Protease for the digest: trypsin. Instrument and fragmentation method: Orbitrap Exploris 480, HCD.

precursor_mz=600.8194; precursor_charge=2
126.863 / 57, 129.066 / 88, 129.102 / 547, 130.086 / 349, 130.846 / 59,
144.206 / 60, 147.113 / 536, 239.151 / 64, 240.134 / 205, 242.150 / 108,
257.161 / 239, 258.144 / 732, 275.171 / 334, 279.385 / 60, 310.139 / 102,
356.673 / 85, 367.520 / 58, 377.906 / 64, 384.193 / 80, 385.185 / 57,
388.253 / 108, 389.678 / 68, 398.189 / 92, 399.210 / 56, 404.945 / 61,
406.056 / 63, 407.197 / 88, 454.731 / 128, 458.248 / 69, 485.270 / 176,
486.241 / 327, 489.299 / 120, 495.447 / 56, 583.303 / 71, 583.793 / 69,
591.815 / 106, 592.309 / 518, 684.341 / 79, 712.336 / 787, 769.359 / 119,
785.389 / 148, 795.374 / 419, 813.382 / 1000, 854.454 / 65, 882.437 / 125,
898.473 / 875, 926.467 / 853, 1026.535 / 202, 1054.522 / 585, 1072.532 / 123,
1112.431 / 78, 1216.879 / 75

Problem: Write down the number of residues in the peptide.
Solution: Peptide length = 10 residues.

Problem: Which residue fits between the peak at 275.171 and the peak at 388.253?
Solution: The match is leucine or isoleucine (L/I): gap 113.082, residue mass 113.084.

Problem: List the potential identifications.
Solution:
  RNQSPETLQK, secure

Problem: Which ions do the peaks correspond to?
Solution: 813.38 b7, 898.47 a8, 926.47 b8, 712.34 b6, 258.14 y2-17, 1054.52 b9, 129.10 y1-18, 147.11 y1, 592.31 p-17(2+), 795.37 b7-18, 130.09 y1-17, 275.17 y2, 486.24 b4, 257.16 y2-18, 1026.54 a9, 785.39 a7, 454.73 b8-18(2+), 489.30 y4, 242.15 internal LQ, 388.25 y3, 591.82 p-18(2+), 398.19 b7-18(2+), 407.20 b7(2+), 356.67 b6(2+), 684.34 a6, 458.25 a4, 399.21 b3